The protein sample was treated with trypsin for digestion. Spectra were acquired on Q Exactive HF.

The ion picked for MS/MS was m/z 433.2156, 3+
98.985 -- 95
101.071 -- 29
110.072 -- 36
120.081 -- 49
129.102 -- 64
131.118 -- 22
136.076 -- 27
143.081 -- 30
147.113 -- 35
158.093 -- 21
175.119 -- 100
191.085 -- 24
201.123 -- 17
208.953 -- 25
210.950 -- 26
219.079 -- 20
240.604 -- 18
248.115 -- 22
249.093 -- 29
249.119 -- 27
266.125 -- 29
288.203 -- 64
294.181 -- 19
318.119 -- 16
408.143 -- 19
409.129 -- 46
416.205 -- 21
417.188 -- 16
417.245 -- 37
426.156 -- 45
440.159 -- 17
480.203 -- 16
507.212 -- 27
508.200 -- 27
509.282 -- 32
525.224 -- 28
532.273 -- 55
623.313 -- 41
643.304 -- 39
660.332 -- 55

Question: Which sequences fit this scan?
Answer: QHC(+57.02)VIQDELR
Confidence: 0.99

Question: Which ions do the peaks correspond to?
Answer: a1+ at 101.071, imm(H) at 110.072, y1-NH3+ at 158.093, y1+ at 175.119, b2-H2O+ at 248.115, b2+ at 266.125, y2+ at 288.203, b3-H2O+ at 408.143, b3-NH3+ at 409.129, y3+ at 417.245, b3+ at 426.156, b4-H2O+ at 507.212, b4-NH3+ at 508.200, b4+ at 525.224, y4+ at 532.273, y5-NH3+ at 643.304, y5+ at 660.332

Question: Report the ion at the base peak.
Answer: The annotation at m/z 175.119 is y1+, which stands for the last residue (R), charge 1+.

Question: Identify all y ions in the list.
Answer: y1, y2, y3, y4 and y5.